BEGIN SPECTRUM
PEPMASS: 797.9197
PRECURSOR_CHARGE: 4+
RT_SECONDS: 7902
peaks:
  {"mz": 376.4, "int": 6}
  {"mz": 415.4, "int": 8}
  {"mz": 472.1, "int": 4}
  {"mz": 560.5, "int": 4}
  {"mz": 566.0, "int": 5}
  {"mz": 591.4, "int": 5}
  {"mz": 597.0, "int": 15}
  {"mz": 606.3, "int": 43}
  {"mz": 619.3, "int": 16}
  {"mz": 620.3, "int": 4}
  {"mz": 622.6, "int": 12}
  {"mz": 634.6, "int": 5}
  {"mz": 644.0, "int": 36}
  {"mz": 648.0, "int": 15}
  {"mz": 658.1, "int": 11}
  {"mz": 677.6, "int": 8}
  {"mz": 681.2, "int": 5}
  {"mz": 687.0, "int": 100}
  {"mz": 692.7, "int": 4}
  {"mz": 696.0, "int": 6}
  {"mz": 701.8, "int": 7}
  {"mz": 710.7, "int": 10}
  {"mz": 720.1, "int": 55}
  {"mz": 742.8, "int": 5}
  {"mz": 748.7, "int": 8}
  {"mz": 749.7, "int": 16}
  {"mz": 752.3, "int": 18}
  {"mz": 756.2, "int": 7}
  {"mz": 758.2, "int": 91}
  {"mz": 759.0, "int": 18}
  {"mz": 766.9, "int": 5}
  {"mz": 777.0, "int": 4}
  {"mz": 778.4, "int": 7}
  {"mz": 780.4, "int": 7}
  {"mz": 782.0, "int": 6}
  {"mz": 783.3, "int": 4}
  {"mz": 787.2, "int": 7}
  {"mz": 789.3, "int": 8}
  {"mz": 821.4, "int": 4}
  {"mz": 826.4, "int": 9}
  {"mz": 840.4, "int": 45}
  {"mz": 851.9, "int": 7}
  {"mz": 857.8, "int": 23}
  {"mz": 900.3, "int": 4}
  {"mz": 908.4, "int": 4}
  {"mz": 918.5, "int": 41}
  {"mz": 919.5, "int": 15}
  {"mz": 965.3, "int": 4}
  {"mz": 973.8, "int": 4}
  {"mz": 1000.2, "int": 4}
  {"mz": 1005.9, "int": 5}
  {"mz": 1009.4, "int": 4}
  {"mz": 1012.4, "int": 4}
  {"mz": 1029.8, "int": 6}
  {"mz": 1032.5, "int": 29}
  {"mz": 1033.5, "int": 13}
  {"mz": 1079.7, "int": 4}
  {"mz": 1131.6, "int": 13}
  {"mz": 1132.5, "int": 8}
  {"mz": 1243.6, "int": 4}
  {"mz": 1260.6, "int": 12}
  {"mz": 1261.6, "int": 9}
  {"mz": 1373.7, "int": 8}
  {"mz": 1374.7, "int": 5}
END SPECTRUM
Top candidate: [TMT6plex]-K[TMT6plex]IEISTIASNYHLEVNPSDAGNSDR
P(correct): 99%
Chemical formula: C131[13C]8H224N36[15N]2O47
Intensity explained: 73%
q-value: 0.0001
Species: Homo sapiens
Neutral mass: 3187.650 Da
Stretches of unproven order: K1-E3, S5-T6, N10-Y11, S18-D19, A20-R25
What each peak is: 619.3 y6, 821.4 y8, 918.5 y9, 1032.5 y10, 1131.6 y11, 1260.6 y12, 1373.7 y13, 597.0 y16(3+), 415.4 b3(2+), 472.1 b4(2+), 566.0 b6(2+), 622.6 b7(2+), 658.1 b8(2+), 840.4 b11(2+), 606.3 b12(3+), 644.0 b13(3+), 720.1 b15(3+), 758.2 b16(3+), 857.8 b19(3+), 687.0 b14(3+) or y19(3+), 749.7 b10-H2O(2+) or y21(3+), 620.3 y6 iso1, 919.5 y9 iso1, 1033.5 y10 iso1, 1132.5 y11 iso1, 1261.6 y12 iso1, 1374.7 y13 iso1

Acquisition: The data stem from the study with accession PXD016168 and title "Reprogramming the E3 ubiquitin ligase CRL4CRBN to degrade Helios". The material is from Homo sapiens. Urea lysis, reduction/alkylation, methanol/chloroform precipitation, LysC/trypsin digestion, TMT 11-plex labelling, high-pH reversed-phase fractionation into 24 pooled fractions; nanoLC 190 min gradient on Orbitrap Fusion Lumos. The sample: run type: fraction series; strain: Jurkat; material: cells; health: T-cell acute lymphoblastic leukemia cell line; time: 4 hours; tmt channels: vehicle (DMSO) x3, ALV1 1 µM, ALV2 1 µM; fraction: 21. Digestion protease: trypsin. How were the spectra acquired? On Orbitrap Fusion Lumos, using CID. Low-resolution MS/MS; allow 0.5 m/z on fragment masses.